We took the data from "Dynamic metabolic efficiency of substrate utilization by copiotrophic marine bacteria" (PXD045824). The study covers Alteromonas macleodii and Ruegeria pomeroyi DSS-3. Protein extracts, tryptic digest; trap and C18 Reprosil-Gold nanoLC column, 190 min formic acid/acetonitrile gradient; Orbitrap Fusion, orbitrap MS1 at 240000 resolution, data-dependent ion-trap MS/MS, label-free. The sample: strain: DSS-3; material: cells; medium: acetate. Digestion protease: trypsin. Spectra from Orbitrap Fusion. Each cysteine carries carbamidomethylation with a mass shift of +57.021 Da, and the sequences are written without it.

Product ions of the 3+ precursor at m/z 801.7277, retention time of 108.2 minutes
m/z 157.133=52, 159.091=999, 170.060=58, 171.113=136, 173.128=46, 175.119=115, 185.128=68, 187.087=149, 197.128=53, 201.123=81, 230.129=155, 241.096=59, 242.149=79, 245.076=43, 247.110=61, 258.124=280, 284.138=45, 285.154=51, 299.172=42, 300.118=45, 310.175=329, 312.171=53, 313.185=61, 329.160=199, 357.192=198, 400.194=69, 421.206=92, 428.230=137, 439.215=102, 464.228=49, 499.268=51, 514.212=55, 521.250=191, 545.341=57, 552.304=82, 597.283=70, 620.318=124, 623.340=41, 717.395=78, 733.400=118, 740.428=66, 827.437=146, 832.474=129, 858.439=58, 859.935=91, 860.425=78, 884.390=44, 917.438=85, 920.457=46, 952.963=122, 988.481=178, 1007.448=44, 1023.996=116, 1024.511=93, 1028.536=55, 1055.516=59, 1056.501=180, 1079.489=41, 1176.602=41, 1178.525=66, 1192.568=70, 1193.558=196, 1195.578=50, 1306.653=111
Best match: VAWAAADNGLQIHGGN[+0.9840]GFALEYK - 95%
Formula: C109H159N29O33
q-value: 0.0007
Source protein: Isobutyryl-CoA dehydrogenase (SPO0693, Q5LVK7)
Organism: Ruegeria pomeroyi
Order not shown by the fragments: V1-A2, N8-Q11, G14-N16, G17-F18, Y22-K23
Ions assigned: 157.133 is int(AL-CO) | 159.091 is imm W | 171.113 is b2 | 185.128 is int(AL) | 230.129 is int(AW-CO) | 242.149 is int(LQ) | 258.124 is int(AW) | 285.154 is int(NGL) | 299.172 is int(GLQ) | 310.175 is y2 | 312.171 is y5 2+ | 329.160 is int(AWA) | 357.192 is b3 | 421.206 is y3-H2O | 428.230 is b4 | 439.215 is y3 | 499.268 is b5 | 552.304 is y4 | 597.283 is y11 2+ | 623.340 is y5 | 827.437 is y7 | 859.935 is y16 2+ | 917.438 is y17 2+ | 952.963 is y18 2+ | 988.481 is y19 2+ | 1023.996 is y20 2+ | 1056.501 is y10 | 1193.558 is y11 | 1306.653 is y12